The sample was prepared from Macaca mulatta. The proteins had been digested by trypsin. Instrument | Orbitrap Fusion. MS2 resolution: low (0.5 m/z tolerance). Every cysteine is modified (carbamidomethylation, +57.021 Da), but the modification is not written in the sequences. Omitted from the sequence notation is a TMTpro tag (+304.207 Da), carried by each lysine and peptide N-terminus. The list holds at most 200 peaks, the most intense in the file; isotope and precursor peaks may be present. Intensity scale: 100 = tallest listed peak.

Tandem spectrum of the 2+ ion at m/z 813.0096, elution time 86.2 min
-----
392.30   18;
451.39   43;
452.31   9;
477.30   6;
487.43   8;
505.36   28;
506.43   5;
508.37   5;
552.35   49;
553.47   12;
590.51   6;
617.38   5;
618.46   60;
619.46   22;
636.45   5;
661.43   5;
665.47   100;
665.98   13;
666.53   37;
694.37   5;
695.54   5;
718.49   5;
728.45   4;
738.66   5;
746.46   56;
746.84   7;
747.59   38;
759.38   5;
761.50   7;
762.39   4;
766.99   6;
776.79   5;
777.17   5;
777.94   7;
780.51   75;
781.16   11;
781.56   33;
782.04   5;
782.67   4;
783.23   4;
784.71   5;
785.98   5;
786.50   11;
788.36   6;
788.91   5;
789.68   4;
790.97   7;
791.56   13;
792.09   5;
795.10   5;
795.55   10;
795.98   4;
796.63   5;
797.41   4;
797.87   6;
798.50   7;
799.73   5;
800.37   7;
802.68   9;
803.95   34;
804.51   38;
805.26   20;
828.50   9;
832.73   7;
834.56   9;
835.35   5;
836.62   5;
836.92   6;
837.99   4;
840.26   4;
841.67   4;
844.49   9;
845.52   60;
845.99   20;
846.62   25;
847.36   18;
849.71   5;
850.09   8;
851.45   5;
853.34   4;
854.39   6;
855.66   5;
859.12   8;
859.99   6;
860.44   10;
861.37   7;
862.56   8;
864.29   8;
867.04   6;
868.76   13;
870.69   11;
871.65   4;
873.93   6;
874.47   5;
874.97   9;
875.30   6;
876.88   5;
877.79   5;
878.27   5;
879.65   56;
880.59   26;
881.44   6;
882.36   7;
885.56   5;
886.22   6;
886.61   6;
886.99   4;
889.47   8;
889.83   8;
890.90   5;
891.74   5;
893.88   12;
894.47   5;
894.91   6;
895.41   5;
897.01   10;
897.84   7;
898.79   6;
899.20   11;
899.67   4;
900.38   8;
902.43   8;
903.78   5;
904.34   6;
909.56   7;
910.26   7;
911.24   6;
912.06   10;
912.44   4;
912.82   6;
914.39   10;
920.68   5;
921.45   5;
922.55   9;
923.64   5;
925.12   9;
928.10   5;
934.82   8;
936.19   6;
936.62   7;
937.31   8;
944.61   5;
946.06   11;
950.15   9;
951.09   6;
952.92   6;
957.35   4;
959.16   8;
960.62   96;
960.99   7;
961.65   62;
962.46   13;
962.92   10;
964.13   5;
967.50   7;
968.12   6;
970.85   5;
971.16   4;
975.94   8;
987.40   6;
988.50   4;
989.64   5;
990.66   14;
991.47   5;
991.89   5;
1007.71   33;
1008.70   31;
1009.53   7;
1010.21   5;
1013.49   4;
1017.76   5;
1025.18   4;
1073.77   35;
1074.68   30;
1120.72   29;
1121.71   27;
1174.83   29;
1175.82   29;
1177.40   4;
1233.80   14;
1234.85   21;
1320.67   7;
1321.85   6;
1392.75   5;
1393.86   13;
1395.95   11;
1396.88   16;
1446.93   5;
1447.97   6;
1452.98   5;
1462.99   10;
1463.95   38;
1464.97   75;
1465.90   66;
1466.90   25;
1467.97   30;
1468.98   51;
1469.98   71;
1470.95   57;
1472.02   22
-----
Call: SLLQVDLTK, 99%
Modified residues: only the fixed ones
Mass error: -0.6 ppm
Source protein: cAMP-dependent protein kinase (EGK_07759, A0A8J8XKD6)
Residues: 271-279
Taxon: Macaca mulatta
Measured neutral mass: 1624.005 Da
Order taken from the database: none
Peak identities: b1 = 392.30, y1 = 451.39, y1+i = 452.31, b2-18 = 487.43, b2 = 505.36, b2+i = 506.43, y2 = 552.35, y2+i = 553.47, a3 = 590.51, b3 = 618.46, b3+i = 619.46, y3 = 665.47, b4 = 746.46, y4 = 780.51, precursor-18^2 = 803.95, b5-17 = 828.50, b5 = 845.52, y5-17 = 862.56, y5 = 879.65, y5+i = 880.59, b6 = 960.62, y6-18 = 989.64, y6-17 = 990.66, y6-17+i = 991.47, y6 = 1007.71, b7 = 1073.77, b7+i = 1074.68, y7 = 1120.72, b8 = 1174.83, y8 = 1233.80